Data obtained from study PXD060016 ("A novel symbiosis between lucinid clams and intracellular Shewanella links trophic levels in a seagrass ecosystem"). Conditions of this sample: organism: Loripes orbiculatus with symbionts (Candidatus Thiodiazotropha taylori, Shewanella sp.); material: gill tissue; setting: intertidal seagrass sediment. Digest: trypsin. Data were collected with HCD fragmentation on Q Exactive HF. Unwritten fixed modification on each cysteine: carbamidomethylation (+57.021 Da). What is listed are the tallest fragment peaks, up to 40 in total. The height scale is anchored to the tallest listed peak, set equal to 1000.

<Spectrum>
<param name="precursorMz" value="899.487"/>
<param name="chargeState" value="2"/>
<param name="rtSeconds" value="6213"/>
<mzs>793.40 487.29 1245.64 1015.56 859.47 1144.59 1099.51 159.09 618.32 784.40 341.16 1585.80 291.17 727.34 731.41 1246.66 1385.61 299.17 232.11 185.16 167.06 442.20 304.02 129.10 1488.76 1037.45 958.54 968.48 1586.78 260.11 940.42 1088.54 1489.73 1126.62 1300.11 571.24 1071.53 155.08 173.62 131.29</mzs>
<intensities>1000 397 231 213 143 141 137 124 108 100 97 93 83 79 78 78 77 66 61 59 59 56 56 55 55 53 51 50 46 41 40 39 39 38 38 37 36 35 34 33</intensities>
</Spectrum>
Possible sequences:
#1 VIPGWTEGVQLMPVGSK (confidence 0.99)
Elemental formula: C82H132N20O23S
Bonds covered: 11 of 16
Annotated peaks: {"y1-H2O": 129.10, "int PG": 155.08, "imm W": 159.09, "a2": 185.16, "y3": 291.17, "int PGW": 341.16, "int PGWT": 442.20, "y5": 487.29, "int PGWTE": 571.24, "y6": 618.32, "y7": 731.41, "y15-H2O^2": 784.40, "y15^2": 793.40, "y8": 859.47, "y9": 958.54, "y10": 1015.56, "y11": 1144.59, "y12": 1245.64, "y14": 1488.76, "y15": 1585.80}